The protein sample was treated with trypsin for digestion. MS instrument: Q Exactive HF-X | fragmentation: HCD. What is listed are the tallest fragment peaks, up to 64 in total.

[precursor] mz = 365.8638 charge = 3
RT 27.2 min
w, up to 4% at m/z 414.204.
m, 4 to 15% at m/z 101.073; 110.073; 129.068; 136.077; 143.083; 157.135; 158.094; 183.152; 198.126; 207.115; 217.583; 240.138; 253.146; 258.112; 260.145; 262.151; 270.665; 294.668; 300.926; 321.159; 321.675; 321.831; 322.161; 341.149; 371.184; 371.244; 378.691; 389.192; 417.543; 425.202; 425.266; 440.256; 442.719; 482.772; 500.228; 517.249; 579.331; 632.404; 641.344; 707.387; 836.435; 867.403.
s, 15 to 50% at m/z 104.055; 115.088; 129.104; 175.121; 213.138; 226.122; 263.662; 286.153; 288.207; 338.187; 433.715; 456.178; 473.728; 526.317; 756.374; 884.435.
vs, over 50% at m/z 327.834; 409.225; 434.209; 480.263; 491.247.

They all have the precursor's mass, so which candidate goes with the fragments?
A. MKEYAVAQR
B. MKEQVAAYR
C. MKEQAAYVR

B, i.e. MKEQVAAYR.

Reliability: 99%
Ions assigned:
480.263  y4
409.225  y3
175.121  y1
338.187  y2
104.055  imm M
482.772  y8^2+
136.077  imm Y
321.159  y2-NH3
517.249  b4
101.073  imm Q
707.387  y6
158.094  y1-NH3
579.331  y5
260.145  b2
836.435  y7
389.192  b3
500.228  b4-NH3
371.184  b7-NH3^2+